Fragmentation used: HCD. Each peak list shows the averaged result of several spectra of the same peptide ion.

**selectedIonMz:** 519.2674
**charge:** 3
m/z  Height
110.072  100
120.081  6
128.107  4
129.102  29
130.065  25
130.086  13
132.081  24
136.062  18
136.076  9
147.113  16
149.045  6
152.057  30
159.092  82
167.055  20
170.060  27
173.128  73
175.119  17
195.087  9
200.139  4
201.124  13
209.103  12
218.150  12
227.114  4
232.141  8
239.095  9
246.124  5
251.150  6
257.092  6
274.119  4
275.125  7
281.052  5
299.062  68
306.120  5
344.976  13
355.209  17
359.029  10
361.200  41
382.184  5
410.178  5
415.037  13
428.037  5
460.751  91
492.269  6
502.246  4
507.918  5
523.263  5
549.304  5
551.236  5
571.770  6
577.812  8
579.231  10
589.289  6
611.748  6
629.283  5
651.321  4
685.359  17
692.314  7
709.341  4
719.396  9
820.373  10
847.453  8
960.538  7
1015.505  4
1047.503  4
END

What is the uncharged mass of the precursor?
By the relation M = (m/z − 1.00728) × 3, M is 1554.780 Da.

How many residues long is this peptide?
A total of 13 residues.

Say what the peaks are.
mz,ion
147.113,y1
218.150,y2
355.209,y3
492.269,y4
719.396,y6
847.453,y7
960.538,y8
549.304,y9++
577.812,y10++
685.359,y12++
274.119,b2
709.341,b6
129.102,y1-H2O
130.086,y1-NH3
200.139,y2-H2O
201.124,y2-NH3
589.289,y5-NH3
579.231,b5-NH3
692.314,b6-NH3
820.373,b7-NH3
1047.503,b9-NH3
246.124,a2
410.178,int SQGH
502.246,int INHH
110.072,H immonium
159.092,W immonium

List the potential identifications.
* WSQGHLQINHHAK | very high

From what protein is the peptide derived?
Hydroxycarboxylate dehydrogenase B (hcxB, P30178), residues 60 to 72.